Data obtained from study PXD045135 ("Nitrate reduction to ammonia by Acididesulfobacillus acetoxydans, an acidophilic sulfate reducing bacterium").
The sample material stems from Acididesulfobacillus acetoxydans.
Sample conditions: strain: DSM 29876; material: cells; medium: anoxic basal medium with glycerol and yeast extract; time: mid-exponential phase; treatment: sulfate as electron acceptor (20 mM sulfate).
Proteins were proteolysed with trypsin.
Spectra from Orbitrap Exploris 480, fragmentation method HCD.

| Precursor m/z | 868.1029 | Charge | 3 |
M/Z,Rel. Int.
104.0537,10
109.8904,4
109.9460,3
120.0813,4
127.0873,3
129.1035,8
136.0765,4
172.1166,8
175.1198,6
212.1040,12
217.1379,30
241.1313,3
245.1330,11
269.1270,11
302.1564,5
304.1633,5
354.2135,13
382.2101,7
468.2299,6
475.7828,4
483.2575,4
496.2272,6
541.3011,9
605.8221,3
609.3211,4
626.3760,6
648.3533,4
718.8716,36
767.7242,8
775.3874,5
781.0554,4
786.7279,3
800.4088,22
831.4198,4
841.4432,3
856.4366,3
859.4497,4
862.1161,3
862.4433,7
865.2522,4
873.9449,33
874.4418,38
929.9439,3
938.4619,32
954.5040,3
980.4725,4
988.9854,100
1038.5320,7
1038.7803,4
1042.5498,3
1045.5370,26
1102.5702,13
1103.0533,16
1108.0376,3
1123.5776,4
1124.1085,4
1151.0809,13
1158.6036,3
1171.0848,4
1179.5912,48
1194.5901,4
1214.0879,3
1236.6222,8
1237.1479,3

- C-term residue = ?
  Arginine, R.

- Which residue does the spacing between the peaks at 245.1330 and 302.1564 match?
  It works out to 57.0234, which fits glycine (G) (residue mass 57.0215).

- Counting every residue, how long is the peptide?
  22 residues long.

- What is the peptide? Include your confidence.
  MLGPNITEFYPEEMPNLPPRTR
Assignment confidence: confident

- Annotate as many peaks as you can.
  y16++	988.9854
y20++	1179.5912
y14++ isotope	874.4418
y12++	718.8716
y14++	873.9449
y15++	938.4619
a2	217.1379
y17++	1045.5370
y13++	800.4088
y18++	1102.5702
y19++	1151.0809
internal PN	212.1040
internal GPN	269.1270
b2	245.1330
immonium M	104.0537
y9++	541.3011
y19+++	767.7242
prec-NH3+++	862.4433
internal LGPN	382.2101
y1	175.1198
y5	626.3760
b5-NH3	496.2272
b3	302.1564
immonium Y	136.0765
y16-NH3++	980.4725
y20-NH3++	1171.0848
immonium F	120.0813
y8++	475.7828
b6-NH3	609.3211
b8	856.4366
y10++	605.8221
y20+++	786.7279
prec-H2O+++	862.1161
y15-NH3++	929.9439